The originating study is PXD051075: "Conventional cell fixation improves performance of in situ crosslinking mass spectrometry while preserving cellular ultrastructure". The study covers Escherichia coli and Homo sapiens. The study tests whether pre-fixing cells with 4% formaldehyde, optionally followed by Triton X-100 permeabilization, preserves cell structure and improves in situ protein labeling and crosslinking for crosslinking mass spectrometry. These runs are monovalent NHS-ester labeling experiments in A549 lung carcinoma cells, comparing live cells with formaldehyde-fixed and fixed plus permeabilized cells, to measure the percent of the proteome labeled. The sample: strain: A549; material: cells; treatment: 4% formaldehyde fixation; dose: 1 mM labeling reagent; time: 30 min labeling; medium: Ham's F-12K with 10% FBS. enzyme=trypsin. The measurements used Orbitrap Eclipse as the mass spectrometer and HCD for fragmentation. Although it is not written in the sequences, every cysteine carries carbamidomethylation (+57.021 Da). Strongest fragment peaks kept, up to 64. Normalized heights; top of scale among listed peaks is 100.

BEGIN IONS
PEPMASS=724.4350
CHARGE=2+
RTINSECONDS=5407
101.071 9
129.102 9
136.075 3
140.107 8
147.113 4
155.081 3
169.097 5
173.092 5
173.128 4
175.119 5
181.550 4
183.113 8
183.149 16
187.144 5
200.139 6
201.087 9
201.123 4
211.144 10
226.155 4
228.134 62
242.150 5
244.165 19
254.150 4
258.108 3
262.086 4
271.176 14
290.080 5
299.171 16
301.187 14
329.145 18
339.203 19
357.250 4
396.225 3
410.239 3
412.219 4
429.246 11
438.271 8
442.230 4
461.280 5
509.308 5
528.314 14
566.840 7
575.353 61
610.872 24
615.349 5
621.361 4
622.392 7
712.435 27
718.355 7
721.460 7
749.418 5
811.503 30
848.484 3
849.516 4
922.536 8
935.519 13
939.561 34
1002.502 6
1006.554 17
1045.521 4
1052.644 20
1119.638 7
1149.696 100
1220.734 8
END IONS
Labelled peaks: 147.113 y(1) +K, 244.165 y(2) +P, 301.187 y(3) +G, 429.246 y(4) +Q, 528.314 y(5) +V, 712.435 y(6) +K[Propionyl], 811.503 y(7) +V, 939.561 y(8) +Q, 1052.644 y(9) +L, 1149.696 y(10) +P, 575.353 y(10)^2, 1220.734 y(11) +A, 610.872 y(11)^2, 228.134 b(3) +AGV, 299.171 b(4) +A, 396.225 b(5) +P, 509.308 b(6) +L, 129.102 y(1)-18, 226.155 y(2)-18, 412.219 y(4)-17, 922.536 y(8)-17, 566.840 y(10)-17^2, 101.071 a(2), 200.139 a(3), 271.176 a(4), 155.081 GP internal, 169.097 AP internal, 183.149 PL-28 internal, 211.144 PL internal, 242.150 LQ internal, 339.203 PLQ internal, 410.239 APLQ internal, 438.271 PLQV internal, 622.392 PLQVK[Propionyl] internal, 721.460 PLQVK[Propionyl]V internal
Leading candidate: AGVAPLQVK[Propionyl]VQGPK [high]
Intensity explained: 77%
Backbone bonds with an ion: 11 of 13
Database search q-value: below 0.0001
From protein: Filamin-A (FLNA, P21333)
Protein positions: 1478-1491
Organism: Homo sapiens